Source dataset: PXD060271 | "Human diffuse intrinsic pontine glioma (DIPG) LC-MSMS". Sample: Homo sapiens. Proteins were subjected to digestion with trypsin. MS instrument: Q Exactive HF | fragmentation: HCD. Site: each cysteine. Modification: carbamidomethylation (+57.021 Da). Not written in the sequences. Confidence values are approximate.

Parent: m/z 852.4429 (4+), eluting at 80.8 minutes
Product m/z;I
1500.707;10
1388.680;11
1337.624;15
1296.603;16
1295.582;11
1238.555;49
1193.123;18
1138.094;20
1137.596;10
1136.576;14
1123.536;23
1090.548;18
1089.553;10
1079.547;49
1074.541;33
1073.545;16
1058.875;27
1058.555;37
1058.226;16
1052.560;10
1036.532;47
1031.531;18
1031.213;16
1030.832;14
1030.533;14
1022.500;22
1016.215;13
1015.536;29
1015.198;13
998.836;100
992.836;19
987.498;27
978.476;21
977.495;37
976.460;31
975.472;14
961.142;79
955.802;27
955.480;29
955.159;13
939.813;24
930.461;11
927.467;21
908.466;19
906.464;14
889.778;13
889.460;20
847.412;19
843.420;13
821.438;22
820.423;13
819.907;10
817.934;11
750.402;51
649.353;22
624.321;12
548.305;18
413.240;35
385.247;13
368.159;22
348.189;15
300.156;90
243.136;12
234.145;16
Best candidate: GIEILTDM(+15.99)SRPVELSDRETLLNSATTSLNSK (prob. 0.99)
Mods: oxidation on M8; Error: +3.7 ppm; Share of listed intensity explained: 53%; Cleavages seen: 18 of 30; Source protein: T-complex protein 1 subunit delta (CCT4, P50991); Position in protein: 144-174; Observed mass: 3405.742 Da; Order not fixed by the main ion series: G1-I2, D7-S9, V12-D16, R17-L20, S27-L28, S30-K31
Explained peaks:
234.15 y2
243.14 internal IE
300.16 b3
348.19 y3
385.25 a4
413.24 b4
548.31 y5
649.35 y6
750.40 y7
817.93 y15(2+)
820.42 b15-H2O(2+)
821.44 y8
908.47 y9
927.47 y25(3+)
961.14 y26(3+)
976.46 b9
998.84 y27(3+)
1022.50 y10
1031.53 y19-NH3(2+)
1036.53 y28(3+)
1058.56 b29(3+)
1079.55 y29(3+)
1089.55 y20(2+)
1136.58 b20(2+)
1138.09 y21(2+)
1193.12 b21(2+)